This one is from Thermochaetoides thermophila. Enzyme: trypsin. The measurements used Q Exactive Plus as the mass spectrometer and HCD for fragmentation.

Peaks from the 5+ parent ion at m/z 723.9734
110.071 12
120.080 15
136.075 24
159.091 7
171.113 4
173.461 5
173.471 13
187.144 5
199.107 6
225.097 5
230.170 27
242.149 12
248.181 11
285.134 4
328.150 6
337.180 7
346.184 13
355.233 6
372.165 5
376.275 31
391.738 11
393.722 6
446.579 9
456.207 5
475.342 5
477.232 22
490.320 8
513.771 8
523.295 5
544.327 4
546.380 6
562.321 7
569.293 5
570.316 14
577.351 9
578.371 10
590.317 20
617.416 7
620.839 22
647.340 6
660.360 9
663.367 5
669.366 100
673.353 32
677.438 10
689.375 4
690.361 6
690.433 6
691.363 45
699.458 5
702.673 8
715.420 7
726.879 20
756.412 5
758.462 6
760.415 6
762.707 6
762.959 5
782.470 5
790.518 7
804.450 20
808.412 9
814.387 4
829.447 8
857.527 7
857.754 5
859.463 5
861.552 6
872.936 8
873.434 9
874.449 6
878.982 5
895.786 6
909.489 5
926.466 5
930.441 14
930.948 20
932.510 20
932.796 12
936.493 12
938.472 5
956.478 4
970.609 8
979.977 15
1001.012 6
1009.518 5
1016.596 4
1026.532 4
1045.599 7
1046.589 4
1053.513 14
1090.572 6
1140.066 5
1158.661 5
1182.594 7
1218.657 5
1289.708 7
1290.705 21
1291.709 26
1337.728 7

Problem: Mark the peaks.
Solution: 376.275 [y1+] | 782.470 [y4+] | 391.738 [y4++] | 1026.532 [y6+] | 513.771 [y6++] | 570.316 [y7++] | 620.839 [y8++] | 1337.728 [y9+] | 669.366 [y9++] | 446.579 [y9+++] | 726.879 [y10++] | 808.412 [y11++] | 872.936 [y12++] | 930.441 [y13++] | 979.977 [y14++] | 1053.513 [y15++] | 702.673 [y15+++] | 857.754 [y19+++] | 1009.518 [y23+++] | 477.232 [b2+] | 590.317 [b3+] | 691.363 [b4+] | 804.450 [b5+] | 932.510 [b6+] | 1045.599 [b7+] | 1158.661 [b8+] | 829.447 [b12++] | 878.982 [b13++] | 936.493 [b14++] | 1001.012 [b15++] | 1140.066 [b17++] | 660.360 [y9-H2O++] | 673.353 [b4-H2O+] | 562.321 [a3+] | 663.367 [a4+] | 171.113 [int PT-CO] | 199.107 [int PT] | 225.097 [int SH] | 242.149 [int IQ] | 285.134 [int HF] | 355.233 [int IQL] | 372.165 [int SHF] | 110.071 [Imm-H] | 120.080 [Imm-F] | 136.075 [Imm-Y] | 230.170 [tag ion] | 873.434 [y12++ isotope] | 930.948 [y13++ isotope]

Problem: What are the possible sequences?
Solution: {"(tmt)-SC(cam)LTIQLIQSHFVDEYDPTIEDSYRK(tmt)": 0.99}